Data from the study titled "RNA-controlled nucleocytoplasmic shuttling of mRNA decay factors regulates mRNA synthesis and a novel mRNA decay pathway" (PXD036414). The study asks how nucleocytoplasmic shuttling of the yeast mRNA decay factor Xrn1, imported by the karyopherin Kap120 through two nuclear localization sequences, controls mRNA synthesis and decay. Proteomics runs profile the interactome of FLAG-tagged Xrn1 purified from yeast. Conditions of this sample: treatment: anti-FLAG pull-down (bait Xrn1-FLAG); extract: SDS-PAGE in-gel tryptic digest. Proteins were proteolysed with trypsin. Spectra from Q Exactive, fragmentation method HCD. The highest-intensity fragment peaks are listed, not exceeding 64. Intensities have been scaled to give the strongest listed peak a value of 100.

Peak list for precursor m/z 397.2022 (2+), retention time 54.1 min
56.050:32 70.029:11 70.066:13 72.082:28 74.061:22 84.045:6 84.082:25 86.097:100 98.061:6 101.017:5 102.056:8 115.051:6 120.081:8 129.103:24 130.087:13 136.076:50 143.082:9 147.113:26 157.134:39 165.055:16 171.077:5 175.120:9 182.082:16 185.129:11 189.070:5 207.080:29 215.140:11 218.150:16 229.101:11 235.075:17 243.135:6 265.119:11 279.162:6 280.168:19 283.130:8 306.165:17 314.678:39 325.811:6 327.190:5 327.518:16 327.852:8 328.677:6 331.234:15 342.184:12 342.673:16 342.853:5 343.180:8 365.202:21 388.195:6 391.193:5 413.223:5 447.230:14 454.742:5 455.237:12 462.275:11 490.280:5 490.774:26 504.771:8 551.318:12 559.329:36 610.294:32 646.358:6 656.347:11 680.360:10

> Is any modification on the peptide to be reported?
Yes, record oxidation on M1.

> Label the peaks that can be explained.
147.11 y1, 218.15 y2, 331.23 y3, 462.28 y4, 559.33 y5, 280.17 y5^2, 646.36 y6, 235.08 b2, 129.10 y1-18, 130.09 y1-17, 314.68 y6-18^2, 171.08 b2-64, 207.08 a2, 365.20 prec-64^2, 388.20 prec-18^2, 342.18 int. PMI, 413.22 int. PMIA, 70.07 imm P, 84.08 imm K-17, 86.10 imm L/I

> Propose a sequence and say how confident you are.
M(+15.99)SPMIAK
How sure: 99%

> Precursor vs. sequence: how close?
The expected m/z is 397.2010, making the error +3.1 ppm.